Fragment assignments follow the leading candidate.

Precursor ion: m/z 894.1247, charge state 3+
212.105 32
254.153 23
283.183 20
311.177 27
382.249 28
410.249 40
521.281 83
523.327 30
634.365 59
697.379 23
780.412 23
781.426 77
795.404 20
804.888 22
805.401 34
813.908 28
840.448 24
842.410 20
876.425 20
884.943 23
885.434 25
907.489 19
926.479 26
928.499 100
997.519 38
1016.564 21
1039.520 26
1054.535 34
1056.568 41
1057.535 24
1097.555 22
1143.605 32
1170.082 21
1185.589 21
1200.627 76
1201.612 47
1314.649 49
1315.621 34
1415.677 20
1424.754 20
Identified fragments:
521.281	y4
634.365	y5
781.426	y6
928.499	y7
1056.568	y8
1143.605	y9
1200.627	y10
1314.649	y11
1415.677	y12
813.908	y14++
842.410	y15++
1185.589	y22++
254.153	b3
311.177	b4
410.249	b5
523.327	b6
926.479	b10
997.519	b11
1054.535	b12
1039.520	y8-NH3
804.888	y14-H2O++
805.401	y14-NH3++
382.249	a5
212.105	int(PN)
Peptide matches:
1) VGPGVLSMANAGPNTNGSQFFIC[Carbamidomethyl]TIK	very high
Modified residues: carbamidomethylation on C23 | Elemental formula: C117H186N32O36S2 | Calculated mass: 2679.3149 Da | Error: +13.9 ppm | Matched intensity: 71% | Cleavages seen: 16 of 25 | Protein match: Peptidyl-prolyl cis-trans isomerase F, mitochondrial (PPIF, P30405) | Residues: 135-160 | Taxon: Homo sapiens | Neutral mass: 2679.352 Da

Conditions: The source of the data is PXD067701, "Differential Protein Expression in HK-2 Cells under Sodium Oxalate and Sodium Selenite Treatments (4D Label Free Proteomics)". The biological material was derived from Homo sapiens. Human proximal tubular HK-2 cells were exposed to sodium oxalate (with sodium selenite also studied) to investigate oxalate-induced injury and ferroptosis by label-free proteomics. These runs hold untreated HK-2 cells and sodium oxalate-treated cells, three replicates each. Conditions of this sample: strain: HK-2; material: cells. Digestion enzyme: trypsin. Spectra were recorded on Q Exactive using HCD fragmentation.